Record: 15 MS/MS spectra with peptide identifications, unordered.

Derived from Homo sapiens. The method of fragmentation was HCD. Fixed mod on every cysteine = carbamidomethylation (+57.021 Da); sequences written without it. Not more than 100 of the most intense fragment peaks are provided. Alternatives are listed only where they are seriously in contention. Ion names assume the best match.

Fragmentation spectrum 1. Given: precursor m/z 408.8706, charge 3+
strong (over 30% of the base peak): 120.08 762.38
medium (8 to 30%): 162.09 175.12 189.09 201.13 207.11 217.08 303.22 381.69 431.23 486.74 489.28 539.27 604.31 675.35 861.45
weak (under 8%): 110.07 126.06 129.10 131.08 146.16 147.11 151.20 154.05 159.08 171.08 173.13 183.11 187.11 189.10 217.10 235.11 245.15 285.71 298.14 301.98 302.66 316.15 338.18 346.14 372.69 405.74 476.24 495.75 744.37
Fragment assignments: y1 = 175.12, y2 = 303.22, y4 = 489.28, y4^2 = 245.15, y5 = 604.31, y5^2 = 302.66, y6 = 675.35, y6^2 = 338.18, y7 = 762.38, y7^2 = 381.69, y8 = 861.45, y8^2 = 431.23, y9^2 = 495.75, y10^2 = 539.27, b2 = 235.11, y7-H2O = 744.37, y7-H2O^2 = 372.69, y9-H2O^2 = 486.74, b2-H2O = 217.10, b3-H2O = 346.14, a2 = 207.11, internal SA-CO = 131.08, internal SA = 159.08, internal VS = 187.11, internal SE-CO = 189.09, internal SE = 217.08, internal SEV-H2O = 298.14, internal SEV = 316.15, imm(F) = 120.08
Putative peptide: FSEVSADGEKR, near certain, 99%
Calculated monoisotopic mass: 1223.5782 Da

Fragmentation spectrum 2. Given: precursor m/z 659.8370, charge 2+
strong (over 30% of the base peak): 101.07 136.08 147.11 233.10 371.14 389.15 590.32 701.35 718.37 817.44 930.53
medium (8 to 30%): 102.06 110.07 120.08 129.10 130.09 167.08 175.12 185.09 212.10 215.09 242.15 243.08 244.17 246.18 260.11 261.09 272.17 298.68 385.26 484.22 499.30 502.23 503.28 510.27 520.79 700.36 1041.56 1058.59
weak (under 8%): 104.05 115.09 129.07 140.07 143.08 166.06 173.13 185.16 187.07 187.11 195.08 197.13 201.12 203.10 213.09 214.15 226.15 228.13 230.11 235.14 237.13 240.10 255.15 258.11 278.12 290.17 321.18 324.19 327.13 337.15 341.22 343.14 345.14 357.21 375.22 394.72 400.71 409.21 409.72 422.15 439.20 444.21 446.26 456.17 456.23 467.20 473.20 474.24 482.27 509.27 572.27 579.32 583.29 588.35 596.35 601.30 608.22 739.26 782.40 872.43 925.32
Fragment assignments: y1 = 147.11, y2 = 246.18, y3 = 375.22, y4 = 446.26, y5 = 503.28, y6 = 590.32, y7 = 718.37, y8 = 817.44, y9 = 930.53, y10 = 1058.59, b2 = 261.09, b3 = 389.15, b4 = 502.23, b5 = 601.30, y1-H2O = 129.10, y1-NH3 = 130.09, y3-H2O = 357.21, y7-H2O = 700.36, y7-NH3 = 701.35, y8-NH3^2 = 400.71, y10-NH3 = 1041.56, y10-H2O^2 = 520.79, b2-H2O = 243.08, b3-H2O = 371.14, b4-H2O = 484.22, b5-H2O = 583.29, a1 = 102.06, a2 = 233.10, a4 = 474.24, internal GA = 129.07, internal QL-CO = 214.15, internal VQ = 228.13, internal GAE-H2O = 240.10, internal QL = 242.15, internal GAE = 258.11, internal MQ = 260.11, internal QLV = 341.22, internal SGAE = 345.14, imm(Q) = 101.07, imm(M) = 104.05
Putative peptide: Q[Deamidated]MQLVQSGAEVK, near certain, 99%
Calculated monoisotopic mass: 1317.6599 Da | Source protein: Immunoglobulin heavy variable 1-45 (IGHV1-45, A0A0A0MS14) | Organism: Homo sapiens

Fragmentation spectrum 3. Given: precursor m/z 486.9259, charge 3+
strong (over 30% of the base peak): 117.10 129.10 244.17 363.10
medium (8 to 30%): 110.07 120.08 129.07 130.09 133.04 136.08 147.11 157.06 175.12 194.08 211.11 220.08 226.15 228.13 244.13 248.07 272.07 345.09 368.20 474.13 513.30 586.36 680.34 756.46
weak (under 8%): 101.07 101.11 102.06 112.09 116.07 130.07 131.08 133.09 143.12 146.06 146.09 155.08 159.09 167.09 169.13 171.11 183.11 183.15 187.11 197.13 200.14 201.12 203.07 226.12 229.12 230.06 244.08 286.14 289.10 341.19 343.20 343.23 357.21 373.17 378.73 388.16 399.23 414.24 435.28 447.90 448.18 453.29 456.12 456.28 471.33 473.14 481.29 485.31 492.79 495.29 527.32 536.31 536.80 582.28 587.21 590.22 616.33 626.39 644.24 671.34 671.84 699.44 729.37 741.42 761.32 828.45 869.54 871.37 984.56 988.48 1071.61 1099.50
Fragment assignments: y1 = 147.11, y2 = 244.17, y3 = 343.23, y4 = 471.33, y5 = 586.36, y6 = 699.44, y7 = 756.46, y7^2 = 378.73, y8 = 869.54, y8^2 = 435.28, y9^2 = 492.79, y10 = 1071.61, y10^2 = 536.31, y11^2 = 616.33, y12^2 = 680.34, b2 = 228.13, b3 = 388.16, b5 = 590.22, y1-H2O = 129.10, y1-NH3 = 130.09, y2-H2O = 226.15, y12-H2O^2 = 671.34, y12-NH3^2 = 671.84, b2-NH3 = 211.11, b10-NH3 = 1099.50, a2 = 200.14, internal DLG = 286.14, internal DKV = 343.20, internal CSD-H2O = 345.09, internal LDK = 357.21, internal CSD = 363.10, internal SDLG = 373.17, internal DLGL = 399.23, internal GLDK = 414.24, internal LDKV = 456.28, imm(Q) = 101.07, imm(K) = 101.11, imm(C(cam)) = 133.04
Putative peptide: VQCSDLGLDKVPK, near certain, 99%
Calculated monoisotopic mass: 1457.7548 Da | Source protein: Decorin (DCN, P07585) | Organism: Homo sapiens

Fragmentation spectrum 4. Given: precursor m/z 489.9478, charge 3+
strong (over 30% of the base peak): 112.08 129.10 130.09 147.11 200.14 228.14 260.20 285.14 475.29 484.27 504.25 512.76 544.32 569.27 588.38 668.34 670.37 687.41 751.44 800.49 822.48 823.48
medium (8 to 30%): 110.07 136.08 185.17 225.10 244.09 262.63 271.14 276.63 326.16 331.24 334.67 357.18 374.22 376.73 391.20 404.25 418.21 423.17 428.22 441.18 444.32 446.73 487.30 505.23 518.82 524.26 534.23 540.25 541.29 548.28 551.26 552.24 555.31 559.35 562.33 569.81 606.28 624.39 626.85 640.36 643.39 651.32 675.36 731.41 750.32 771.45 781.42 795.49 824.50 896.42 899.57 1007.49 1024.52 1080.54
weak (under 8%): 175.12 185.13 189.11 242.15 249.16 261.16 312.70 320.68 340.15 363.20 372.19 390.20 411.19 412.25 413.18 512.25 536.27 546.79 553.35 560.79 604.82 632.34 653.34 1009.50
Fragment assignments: y1 = 147.11, y2 = 260.20, y3 = 331.24, y4 = 444.32, y5 = 559.35, y6 = 687.41, y7 = 800.49, y8 = 899.57, y9^2 = 518.82, y10^2 = 562.33, y11^2 = 626.85, y12^2 = 670.37, b5 = 569.27, b5^2 = 285.14, b6 = 668.34, b6^2 = 334.67, b7 = 781.42, b9 = 1024.52, b9^2 = 512.76, b11^2 = 604.82, y1-H2O = 129.10, y1-NH3 = 130.09, b5-H2O = 551.26, b5-NH3 = 552.24, b5-NH3^2 = 276.63, b6-NH3 = 651.32, b6-NH3^2 = 326.16, b8-NH3^2 = 446.73, b9-NH3 = 1007.49, b9-NH3^2 = 504.25, b10-NH3^2 = 560.79, precursor-NH3^3 = 484.27, internal IA = 185.13, internal SH = 225.10, internal IQ = 242.15, internal QD = 244.09, internal IQD = 357.18, internal QDIA = 428.22, internal SESH = 441.18, imm(H) = 110.07
Putative peptide: KSESHVIQDIALK, near certain, 99%
Calculated monoisotopic mass: 1466.8093 Da | Source protein: DENN domain-containing protein 10 (DENND10, Q8TCE6) | Organism: Homo sapiens

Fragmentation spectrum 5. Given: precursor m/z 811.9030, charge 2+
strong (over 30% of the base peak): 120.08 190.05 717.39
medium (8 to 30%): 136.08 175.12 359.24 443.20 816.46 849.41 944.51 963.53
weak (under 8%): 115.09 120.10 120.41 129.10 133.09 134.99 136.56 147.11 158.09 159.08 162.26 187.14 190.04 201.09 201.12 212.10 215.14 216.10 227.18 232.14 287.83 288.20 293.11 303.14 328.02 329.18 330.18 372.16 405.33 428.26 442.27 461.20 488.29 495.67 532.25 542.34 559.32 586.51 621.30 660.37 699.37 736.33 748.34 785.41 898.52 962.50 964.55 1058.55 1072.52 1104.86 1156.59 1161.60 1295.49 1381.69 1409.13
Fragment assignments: y1 = 175.12, y2 = 288.20, y3 = 359.24, y4 = 488.29, y5 = 559.32, y6 = 660.37, y7 = 717.39, y8 = 816.46, y9 = 963.53, b2 = 201.09, y1-NH3 = 158.09, internal GT = 159.08, internal VGTA = 329.18, imm(F) = 120.08
Putative peptide: AEELGCFVGTAEALR, very likely, 90%
Calculated monoisotopic mass: 1621.7770 Da | Source protein: Oxytocin-neurophysin 1 (OXT, P01178) | Organism: Homo sapiens

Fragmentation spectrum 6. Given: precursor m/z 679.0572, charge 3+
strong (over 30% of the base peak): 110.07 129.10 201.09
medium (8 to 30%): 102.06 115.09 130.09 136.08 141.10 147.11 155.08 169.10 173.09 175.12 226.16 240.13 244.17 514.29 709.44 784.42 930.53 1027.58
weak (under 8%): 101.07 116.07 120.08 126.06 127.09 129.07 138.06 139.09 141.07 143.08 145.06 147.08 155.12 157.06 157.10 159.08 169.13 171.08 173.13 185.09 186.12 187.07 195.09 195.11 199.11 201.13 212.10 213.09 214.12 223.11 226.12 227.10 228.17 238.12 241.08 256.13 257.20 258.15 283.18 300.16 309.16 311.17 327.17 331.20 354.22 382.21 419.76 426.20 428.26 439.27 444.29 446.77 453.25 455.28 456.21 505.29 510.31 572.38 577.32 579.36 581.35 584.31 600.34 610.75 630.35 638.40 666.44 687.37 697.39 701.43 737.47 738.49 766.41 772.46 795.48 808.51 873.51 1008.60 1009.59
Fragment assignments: y1 = 147.11, y2 = 244.17, y3 = 331.20, y4 = 444.29, y5 = 572.38, y6 = 701.43, y7 = 772.46, y8 = 873.51, y9 = 930.53, y10 = 1027.58, y10^2 = 514.29, b2 = 201.09, b3 = 300.16, b4 = 428.26, b8 = 795.48, b11 = 1008.60, y1-H2O = 129.10, y1-NH3 = 130.09, y2-H2O = 226.16, y3-H2O^2 = 157.10, y10-H2O = 1009.59, y10-H2O^2 = 505.29, b7-NH3^2 = 354.22, a2 = 173.09, internal AAA = 214.12, internal APG = 226.12, internal PGT-H2O = 238.12, internal PAA = 240.13, internal PGT = 256.13, internal PAAA = 311.17, internal PAAAA = 382.21, internal PAAAAA = 453.25, internal PGTAE = 456.21, internal PGTAEK = 584.31, imm(E) = 102.06
Putative peptide: AEVKKPAAAAAPGTAEKLSPK, near certain, 99%
Calculated monoisotopic mass: 2034.1473 Da | Source protein: Serpin H1 (SERPINH1, P50454) | Organism: Homo sapiens

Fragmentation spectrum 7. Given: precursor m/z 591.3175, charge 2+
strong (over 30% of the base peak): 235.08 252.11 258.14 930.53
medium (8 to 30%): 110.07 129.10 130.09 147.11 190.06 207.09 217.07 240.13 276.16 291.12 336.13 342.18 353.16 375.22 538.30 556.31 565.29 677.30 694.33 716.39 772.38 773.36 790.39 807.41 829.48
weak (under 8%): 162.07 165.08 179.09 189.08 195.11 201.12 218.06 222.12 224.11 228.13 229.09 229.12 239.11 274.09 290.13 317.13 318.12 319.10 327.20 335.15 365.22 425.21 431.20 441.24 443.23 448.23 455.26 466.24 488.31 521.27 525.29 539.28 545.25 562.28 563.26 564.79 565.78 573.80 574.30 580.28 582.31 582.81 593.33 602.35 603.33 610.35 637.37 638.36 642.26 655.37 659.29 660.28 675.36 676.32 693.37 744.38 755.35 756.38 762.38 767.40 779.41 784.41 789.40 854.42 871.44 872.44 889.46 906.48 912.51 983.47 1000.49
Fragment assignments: y1 = 147.11, y2 = 276.16, y3 = 375.22, y4 = 488.31, y5 = 602.35, y6 = 716.39, y7 = 829.48, y8 = 930.53, b2 = 252.11, b3 = 353.16, b4 = 466.24, b5 = 580.28, b6 = 694.33, b7 = 807.41, b8 = 906.48, y1-H2O = 129.10, y1-NH3 = 130.09, y2-H2O = 258.14, y8-H2O = 912.51, y9-H2O^2 = 525.29, b2-NH3 = 235.08, b3-H2O = 335.15, b3-NH3 = 336.13, b4-H2O = 448.23, b5-H2O = 562.28, b6-H2O = 676.32, b6-NH3 = 677.30, b7-H2O = 789.40, b7-NH3 = 790.39, b8-NH3 = 889.46, a2 = 224.11, a7 = 779.41, precursor-H2O^2 = 582.31, precursor-NH3^2 = 582.81, internal VE-CO = 201.12, internal LN = 228.13, internal NN = 229.09, internal VE = 229.12, internal HT = 239.11, internal NLV = 327.20, internal LNN = 342.18, internal NNLV = 441.24, internal TLNN = 443.23, internal LNNL = 455.26, imm(H) = 110.07
Putative peptide: NHTLNNLVEK, near certain, 99%
Calculated monoisotopic mass: 1180.6200 Da | Source protein: E3 ubiquitin-protein ligase TRIM35 (TRIM35, Q9UPQ4) | Organism: Homo sapiens

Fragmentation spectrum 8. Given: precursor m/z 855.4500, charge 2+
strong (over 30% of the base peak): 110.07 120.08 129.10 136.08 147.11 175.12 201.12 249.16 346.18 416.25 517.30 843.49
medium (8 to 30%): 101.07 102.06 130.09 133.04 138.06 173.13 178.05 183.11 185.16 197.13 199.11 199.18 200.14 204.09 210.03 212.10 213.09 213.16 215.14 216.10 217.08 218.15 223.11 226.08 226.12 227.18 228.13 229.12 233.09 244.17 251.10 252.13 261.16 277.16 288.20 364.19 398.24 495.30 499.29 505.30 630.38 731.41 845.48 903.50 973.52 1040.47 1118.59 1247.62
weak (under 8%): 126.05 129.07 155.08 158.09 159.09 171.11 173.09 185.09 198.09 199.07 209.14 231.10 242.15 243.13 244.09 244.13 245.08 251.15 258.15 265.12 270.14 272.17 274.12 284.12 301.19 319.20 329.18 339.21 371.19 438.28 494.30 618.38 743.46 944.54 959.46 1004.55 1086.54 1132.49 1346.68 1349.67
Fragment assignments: y1 = 147.11, y2 = 218.15, y3 = 319.20, y4 = 416.25, y5 = 517.30, y6 = 630.38, y7 = 743.46, y8 = 903.50, y9 = 1004.55, y10 = 1118.59, y11 = 1247.62, y12 = 1346.68, b2 = 251.10, b3 = 364.19, y1-H2O = 129.10, y1-NH3 = 130.09, y2-H2O = 200.14, y2-NH3 = 201.12, y3-H2O = 301.19, y4-H2O = 398.24, y5-H2O = 499.29, b2-H2O = 233.09, b3-H2O = 346.18, a2 = 223.11, internal PTA-H2O = 252.13, internal PTA = 270.14, internal TPTA = 371.19, imm(E) = 102.06, imm(C(cam)) = 133.04, imm(Y) = 136.08
Putative peptide: YSIVENTCIITPTAK, very likely, 90%
Calculated monoisotopic mass: 1708.8706 Da | Source protein: Acrosin-binding protein (ACRBP, Q8NEB7) | Organism: Homo sapiens

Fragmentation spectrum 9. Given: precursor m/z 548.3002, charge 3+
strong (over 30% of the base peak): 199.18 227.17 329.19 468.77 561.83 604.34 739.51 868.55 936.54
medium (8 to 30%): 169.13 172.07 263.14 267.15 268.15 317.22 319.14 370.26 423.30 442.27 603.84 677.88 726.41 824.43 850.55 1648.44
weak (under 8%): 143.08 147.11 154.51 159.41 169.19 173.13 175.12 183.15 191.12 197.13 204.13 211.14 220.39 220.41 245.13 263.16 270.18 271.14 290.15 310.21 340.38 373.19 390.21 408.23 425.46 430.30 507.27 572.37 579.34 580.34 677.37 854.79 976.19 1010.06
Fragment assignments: y1 = 175.12, y3 = 329.19, y4 = 442.27, y5 = 579.34, y6 = 726.41, y8 = 936.54, y8^2 = 468.77, y11^2 = 603.84, y12^2 = 677.37, b2 = 143.08, b3 = 290.15, internal GNV = 271.14, internal VPI = 310.21, internal FGN = 319.14, y11^2 iso1 = 604.34, y12^2 iso1 = 677.88
Putative peptide: AAFFGNVPIFHIPGR, near certain, 99%
Calculated monoisotopic mass: 1641.8780 Da | Source protein: Pre-mRNA-splicing factor ATP-dependent RNA helicase PRP16 (DHX38, Q92620) | Organism: Homo sapiens

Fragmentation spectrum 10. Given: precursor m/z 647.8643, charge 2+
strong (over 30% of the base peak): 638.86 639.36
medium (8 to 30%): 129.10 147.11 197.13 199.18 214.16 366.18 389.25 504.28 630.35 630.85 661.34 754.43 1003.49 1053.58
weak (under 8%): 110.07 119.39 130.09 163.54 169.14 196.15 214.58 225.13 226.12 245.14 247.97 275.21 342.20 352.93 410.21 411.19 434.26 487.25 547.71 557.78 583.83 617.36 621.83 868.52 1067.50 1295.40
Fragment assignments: y1 = 147.11, y2 = 275.21, y3 = 389.25, y4 = 504.28, y5 = 617.36, y6 = 754.43, y7^2 = 434.26, y9 = 1053.58, y10^2 = 583.83, y1-H2O = 129.10, y1-NH3 = 130.09, y4-NH3 = 487.25, b2-NH3 = 225.13, b4-H2O = 410.21, b4-NH3 = 411.19, b6-NH3 = 661.34, b9-NH3 = 1003.49, a2 = 214.16, precursor-H2O^2 = 638.86, precursor-NH3^2 = 639.36, internal DLH = 366.18, imm(H) = 110.07
Putative peptide: QLADLHLDNKK, near certain, 99%
Calculated monoisotopic mass: 1293.7041 Da | Source protein: Ketosamine-3-kinase (FN3KRP, Q9HA64) | Organism: Homo sapiens

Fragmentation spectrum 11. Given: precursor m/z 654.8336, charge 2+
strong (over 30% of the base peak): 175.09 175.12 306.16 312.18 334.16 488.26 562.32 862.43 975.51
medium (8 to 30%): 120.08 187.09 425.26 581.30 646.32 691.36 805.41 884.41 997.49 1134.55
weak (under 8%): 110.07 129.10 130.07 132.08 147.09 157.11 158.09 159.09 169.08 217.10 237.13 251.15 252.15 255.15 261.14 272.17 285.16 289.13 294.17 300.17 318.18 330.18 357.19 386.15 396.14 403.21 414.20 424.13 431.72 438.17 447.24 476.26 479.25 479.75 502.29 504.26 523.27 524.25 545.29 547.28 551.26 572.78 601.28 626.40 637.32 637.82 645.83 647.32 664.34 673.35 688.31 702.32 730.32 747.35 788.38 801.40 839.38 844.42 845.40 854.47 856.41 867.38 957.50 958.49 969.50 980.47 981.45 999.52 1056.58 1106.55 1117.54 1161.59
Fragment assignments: y1 = 175.12, y2 = 312.18, y3 = 425.26, y4 = 562.32, y5 = 691.36, y6 = 805.41, y6^2 = 403.21, y7 = 862.43, y7^2 = 431.72, y8 = 975.51, y8^2 = 488.26, y9 = 1161.59, y9^2 = 581.30, b2 = 334.16, b3 = 447.24, b4 = 504.26, b6 = 747.35, b7 = 884.41, b8 = 997.49, b9 = 1134.55, y1-H2O = 157.11, y1-NH3 = 158.09, y2-H2O = 294.17, y4-NH3 = 545.29, y5-H2O = 673.35, y6-NH3 = 788.38, y7-H2O = 844.42, y7-NH3 = 845.40, y8-H2O = 957.50, y8-NH3 = 958.49, y8-H2O^2 = 479.25, y8-NH3^2 = 479.75, y9-NH3^2 = 572.78, b5-NH3 = 601.28, b6-NH3 = 730.32, b7-NH3 = 867.38, b8-NH3 = 980.47, a2 = 306.16, a4 = 476.26, a7 = 856.41, a8 = 969.50, a9 = 1106.55, precursor-H2O^2 = 645.83, precursor-NH3^2 = 646.32, internal HI = 251.15, internal WL-CO = 272.17, internal LGN = 285.16, internal WL = 300.17, internal WLG = 357.19, internal LGNE = 414.20, internal GNEH = 438.17, imm(H) = 110.07, imm(F) = 120.08, imm(W) = 159.09
Putative peptide: FWLGNEHIHR, near certain, 99%
Calculated monoisotopic mass: 1307.6523 Da | Source protein: Angiopoietin-related protein 7 (ANGPTL7, O43827) | Organism: Homo sapiens

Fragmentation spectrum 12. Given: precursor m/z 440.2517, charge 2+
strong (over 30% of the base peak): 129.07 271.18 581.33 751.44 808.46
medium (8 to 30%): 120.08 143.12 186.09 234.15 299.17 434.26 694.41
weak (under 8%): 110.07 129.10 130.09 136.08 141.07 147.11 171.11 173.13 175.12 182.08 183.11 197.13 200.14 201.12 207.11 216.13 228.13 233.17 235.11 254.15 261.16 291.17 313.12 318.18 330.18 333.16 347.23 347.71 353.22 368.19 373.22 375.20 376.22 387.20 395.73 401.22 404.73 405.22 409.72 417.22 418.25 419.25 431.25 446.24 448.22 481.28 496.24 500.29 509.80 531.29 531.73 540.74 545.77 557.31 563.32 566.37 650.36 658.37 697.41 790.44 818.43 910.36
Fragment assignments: y1 = 147.11, y2 = 234.15, y3 = 347.23, y4 = 434.26, y5 = 581.33, y5^2 = 291.17, y6 = 694.41, y6^2 = 347.71, y7 = 751.44, y7^2 = 376.22, y8 = 808.46, y8^2 = 404.73, b2 = 129.07, b3 = 186.09, b4 = 299.17, b5 = 446.24, y1-H2O = 129.10, y1-NH3 = 130.09, y2-H2O = 216.13, y5-H2O = 563.32, y8-H2O^2 = 395.73, a4 = 271.18, a5 = 418.25, precursor-H2O^2 = 431.25, internal GL-CO = 143.12, internal GL = 171.11, internal SI-CO = 173.13, internal SI-H2O = 183.11, internal SI = 201.12, internal FS-CO = 207.11, internal GGL = 228.13, internal LF-CO = 233.17, internal FS = 235.11, internal LF = 261.16, internal GLF = 318.18, internal GGLF = 375.20, imm(F) = 120.08
Putative peptide: AGGLFSISK, near certain, 99%
Calculated monoisotopic mass: 878.4862 Da

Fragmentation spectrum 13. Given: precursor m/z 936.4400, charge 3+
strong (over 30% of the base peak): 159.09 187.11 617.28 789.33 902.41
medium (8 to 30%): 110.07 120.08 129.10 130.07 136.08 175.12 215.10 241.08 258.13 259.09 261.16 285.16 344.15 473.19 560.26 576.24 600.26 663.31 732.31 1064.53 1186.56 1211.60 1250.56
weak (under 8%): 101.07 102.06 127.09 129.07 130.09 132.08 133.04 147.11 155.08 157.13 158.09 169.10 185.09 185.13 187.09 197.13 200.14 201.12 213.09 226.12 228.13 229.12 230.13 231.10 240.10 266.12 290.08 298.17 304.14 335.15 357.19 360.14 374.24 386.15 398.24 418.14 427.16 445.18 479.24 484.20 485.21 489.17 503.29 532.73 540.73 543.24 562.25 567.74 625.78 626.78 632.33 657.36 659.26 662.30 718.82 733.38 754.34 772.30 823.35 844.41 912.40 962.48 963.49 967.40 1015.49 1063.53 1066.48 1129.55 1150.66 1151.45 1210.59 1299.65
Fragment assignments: y1 = 175.12, y2 = 335.15, y4 = 560.26, y5 = 617.28, y6 = 732.31, y7 = 789.33, y8 = 902.41, y9 = 1015.49, y10 = 1129.55, y11 = 1186.56, y12 = 1299.65, b2 = 185.09, b6 = 663.31, b7 = 823.35, b9^2 = 540.73, b11 = 1250.56, b11^2 = 625.78, b12^2 = 718.82, b13^2 = 754.34, y1-NH3 = 158.09, y4-NH3 = 543.24, y5-NH3 = 600.26, y7-NH3 = 772.30, b3-H2O = 304.14, b10-NH3^2 = 567.74, internal GP-CO = 127.09, internal GP = 155.08, internal AL-CO = 157.13, internal AL = 185.13, internal NI-CO = 200.14, internal PQ = 226.12, internal NI = 228.13, internal HQ = 266.12, internal LGN = 285.16, internal CE = 290.08, internal AVW = 357.19, internal LGNI = 398.24, internal CEQ = 418.14, internal HQNV = 479.24, internal CEQA = 489.17, imm(Q) = 101.07, imm(E) = 102.06, imm(H) = 110.07, imm(C(cam)) = 133.04, imm(W) = 159.09
Putative peptide: SPHQNVCEQAVWALGNIIGDGPQCR isolated at M+1, very likely, 90%
Calculated monoisotopic mass: 2805.3075 Da

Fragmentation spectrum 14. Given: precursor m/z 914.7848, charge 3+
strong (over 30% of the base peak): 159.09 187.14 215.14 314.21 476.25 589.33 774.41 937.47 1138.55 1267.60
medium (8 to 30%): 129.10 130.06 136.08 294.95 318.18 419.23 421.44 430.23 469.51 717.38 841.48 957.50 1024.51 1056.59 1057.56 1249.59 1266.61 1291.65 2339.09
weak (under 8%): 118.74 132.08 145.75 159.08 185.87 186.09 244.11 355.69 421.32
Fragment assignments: y3 = 318.18, y4 = 419.23, y5 = 476.25, y6 = 589.33, y7 = 717.38, y8 = 774.41, y9 = 937.47, y10 = 1024.51, y11 = 1138.55, y13 = 1266.61, b2 = 215.14, b3 = 314.21, b9 = 957.50, y1-H2O = 129.10, y13-NH3 = 1249.59, a2 = 187.14, internal GQ = 186.09, internal WG = 244.11, imm(Y) = 136.08, imm(W) = 159.09, y13 iso1 = 1267.60
Putative peptide: TLVLTDEGQVYAWGANSYGQLGTGNK, near certain, 99%
Calculated monoisotopic mass: 2741.3297 Da | Source protein: RCC1 and BTB domain-containing protein 2 (RCBTB2, O95199) | Organism: Homo sapiens

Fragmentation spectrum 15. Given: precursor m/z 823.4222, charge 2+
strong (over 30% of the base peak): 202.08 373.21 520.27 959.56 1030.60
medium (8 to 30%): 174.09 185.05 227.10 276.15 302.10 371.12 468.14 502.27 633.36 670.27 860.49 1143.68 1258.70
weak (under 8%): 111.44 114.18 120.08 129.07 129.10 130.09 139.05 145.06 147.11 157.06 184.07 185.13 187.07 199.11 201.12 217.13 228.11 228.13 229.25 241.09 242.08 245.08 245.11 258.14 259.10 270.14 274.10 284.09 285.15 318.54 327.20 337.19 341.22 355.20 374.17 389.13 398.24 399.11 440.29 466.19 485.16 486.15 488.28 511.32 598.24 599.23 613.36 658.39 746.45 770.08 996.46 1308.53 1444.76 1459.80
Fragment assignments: y1 = 147.11, y2 = 276.15, y3 = 373.21, y4 = 520.27, y5 = 633.36, y6 = 746.45, y7 = 860.49, y8 = 959.56, y9 = 1030.60, y10 = 1143.68, y11 = 1258.70, y13 = 1444.76, b2 = 202.08, b3 = 259.10, y1-H2O = 129.10, y1-NH3 = 130.09, y2-H2O = 258.14, y3-H2O = 355.20, y4-H2O = 502.27, b2-H2O = 184.07, b2-NH3 = 185.05, b3-H2O = 241.09, b3-NH3 = 242.08, b4-NH3 = 371.12, b5-H2O = 485.16, b5-NH3 = 486.15, b6-H2O = 598.24, b6-NH3 = 599.23, b7-NH3 = 670.27, b10-NH3 = 996.46, a2 = 174.09, internal SG = 145.06, internal LA = 185.13, internal GE = 187.07, internal PE-CO = 199.11, internal PE = 227.10, internal NI = 228.13, internal ED = 245.08, internal SGE = 274.10, internal GED-H2O = 284.09, internal AVN = 285.15, internal GED = 302.10, internal VNI = 327.20, internal NII = 341.22, internal FPE = 374.17, internal SGED = 389.13, internal LAVN = 398.24, internal VNII = 440.29, internal NIIF = 488.28, imm(F) = 120.08
Putative peptide: NSGEDLAVNIIFPEK, near certain, 99%
Calculated monoisotopic mass: 1644.8359 Da | Source protein: Protein delta homolog 1 (DLK1, P80370) | Organism: Homo sapiens